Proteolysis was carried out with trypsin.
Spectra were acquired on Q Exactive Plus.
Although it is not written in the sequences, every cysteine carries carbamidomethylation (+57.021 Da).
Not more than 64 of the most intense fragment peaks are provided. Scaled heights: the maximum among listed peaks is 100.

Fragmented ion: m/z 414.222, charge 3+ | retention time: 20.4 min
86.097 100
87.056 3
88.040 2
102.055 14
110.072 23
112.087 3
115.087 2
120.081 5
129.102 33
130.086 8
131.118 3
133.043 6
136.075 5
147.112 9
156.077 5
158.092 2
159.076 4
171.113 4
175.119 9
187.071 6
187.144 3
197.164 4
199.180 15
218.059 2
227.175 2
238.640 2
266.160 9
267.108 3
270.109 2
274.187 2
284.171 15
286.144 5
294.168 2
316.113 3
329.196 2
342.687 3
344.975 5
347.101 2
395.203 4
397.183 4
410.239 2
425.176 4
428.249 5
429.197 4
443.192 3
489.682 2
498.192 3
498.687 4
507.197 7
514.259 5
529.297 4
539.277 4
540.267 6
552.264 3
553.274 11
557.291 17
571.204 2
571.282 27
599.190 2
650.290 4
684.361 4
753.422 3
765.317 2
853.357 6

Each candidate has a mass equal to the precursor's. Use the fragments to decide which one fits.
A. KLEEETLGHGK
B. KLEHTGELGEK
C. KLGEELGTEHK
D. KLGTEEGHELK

C
The number of matched b and y ions is 1 for A, 1 for B, 9 for C and 2 for D.

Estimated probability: 99%
Assigned peaks: 86.10: Imm-L/I; 102.06: Imm-E; 110.07: Imm-H; 129.10: y1-H2O+; 130.09: y1-NH3+; 147.11: y1+; 159.08: GT internal; 171.11: LG internal; 187.07: GE internal; 266.16: y2-H2O+; 267.11: EH internal; 284.17: y2+; 286.14: y5++; 316.11: GEE internal; 342.69: y6++; 395.20: y3-H2O+; 410.24: b4-H2O+; 425.18: GTEH internal; 428.25: b4+; 429.20: LGEE internal; 514.26: y4+; 529.30: a5+; 539.28: b5-H2O+; 540.27: b5-NH3+; 553.27: y5-H2O+; 557.29: b5+; 571.28: y5+; 684.36: y6+